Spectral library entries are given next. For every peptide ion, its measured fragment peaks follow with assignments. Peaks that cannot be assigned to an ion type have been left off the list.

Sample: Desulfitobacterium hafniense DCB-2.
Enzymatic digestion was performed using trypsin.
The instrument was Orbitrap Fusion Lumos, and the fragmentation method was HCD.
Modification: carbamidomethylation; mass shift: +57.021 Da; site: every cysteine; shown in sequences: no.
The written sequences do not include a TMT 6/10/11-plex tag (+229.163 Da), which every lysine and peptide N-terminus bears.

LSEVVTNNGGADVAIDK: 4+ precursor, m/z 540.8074
(491.31, 1.00)(y2) (658.40, 0.76)(b4) (559.33, 0.66)(b3) (376.28, 0.61)(y1) (757.47, 0.49)(b5) (586.38, 0.48)(y3-H2O)
(230.17, 0.42)(whole tag) (604.39, 0.39)(y3) (675.43, 0.22)(y4) (412.28, 0.21)(b2-H2O) (343.26, 0.18)(b1) (858.52, 0.12)(b6)
(630.41, 0.10)(a4) (430.29, 0.10)(b2) (531.34, 0.09)(a3) (315.26, 0.09)(a1) (201.12, 0.08)(int VT) (840.51, 0.07)(b6-H2O)
(972.56, 0.07)(b7) (301.12, 0.07)(int GGAD) (229.09, 0.06)(int NN) (774.50, 0.05)(y5) (889.53, 0.05)(y6) (229.12, 0.05)(int EV)
(729.48, 0.04)(a5) (216.10, 0.04)(int TN) (183.11, 0.04)(int VT-H2O)
Reliability: 99%